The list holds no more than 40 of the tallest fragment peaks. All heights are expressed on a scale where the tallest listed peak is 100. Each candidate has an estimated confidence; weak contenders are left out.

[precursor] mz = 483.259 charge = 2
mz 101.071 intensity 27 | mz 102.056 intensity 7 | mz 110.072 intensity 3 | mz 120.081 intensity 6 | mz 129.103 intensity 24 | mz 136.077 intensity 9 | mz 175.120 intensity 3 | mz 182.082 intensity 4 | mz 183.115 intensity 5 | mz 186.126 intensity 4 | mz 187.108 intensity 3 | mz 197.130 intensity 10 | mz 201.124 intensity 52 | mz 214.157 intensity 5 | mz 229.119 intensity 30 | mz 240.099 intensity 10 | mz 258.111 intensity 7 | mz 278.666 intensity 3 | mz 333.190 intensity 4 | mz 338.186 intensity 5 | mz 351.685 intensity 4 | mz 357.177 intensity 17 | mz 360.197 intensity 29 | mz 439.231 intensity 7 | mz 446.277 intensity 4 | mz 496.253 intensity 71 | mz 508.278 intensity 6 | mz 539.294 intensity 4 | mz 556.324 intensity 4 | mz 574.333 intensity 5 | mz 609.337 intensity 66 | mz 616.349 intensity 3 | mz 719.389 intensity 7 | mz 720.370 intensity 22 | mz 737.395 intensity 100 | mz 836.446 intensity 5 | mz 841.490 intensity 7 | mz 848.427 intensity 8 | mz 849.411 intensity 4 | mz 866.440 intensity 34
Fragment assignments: immonium Q = 101.071; immonium E = 102.056; immonium Y = 136.077; y1 = 182.082; a2 = 201.124; b2 = 229.119; EQ-H2O internal = 240.099; EQ internal = 258.111; y2 = 338.186; b3 = 357.177; y6-H2O²⁺ = 360.197; y3 = 439.231; y4 = 496.253; y5 = 609.337; y6-H2O = 719.389; y6-NH3 = 720.370; y6 = 737.395; y7-H2O = 848.427; y7-NH3 = 849.411; y7 = 866.440
Proposed sequence: VEQLGTRY, probability 0.99
Share of listed intensity explained: 82%
Backbone bonds with an ion: 7 of 7
Protein match: Flagellar motor switch protein FliN/FliY (SAMN02745219_01557, A0A1M6FUP9)
Residues whose order the peaks leave open: none

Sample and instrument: Sampled organism(s): Desulfofundulus sp. TPOSR. The study asks which enzymes a newly isolated thermophilic sulfate reducer uses to oxidise methanol, since its methyl transferase operon is incomplete. Cells were grown with sulfate and methanol, ethanol or lactate as electron donor, in medium with or without cobalt and vitamin B12, and whole-cell proteomes were compared by label-free quantification. The digestion used trypsin. Acquired on Orbitrap Exploris 480 with HCD.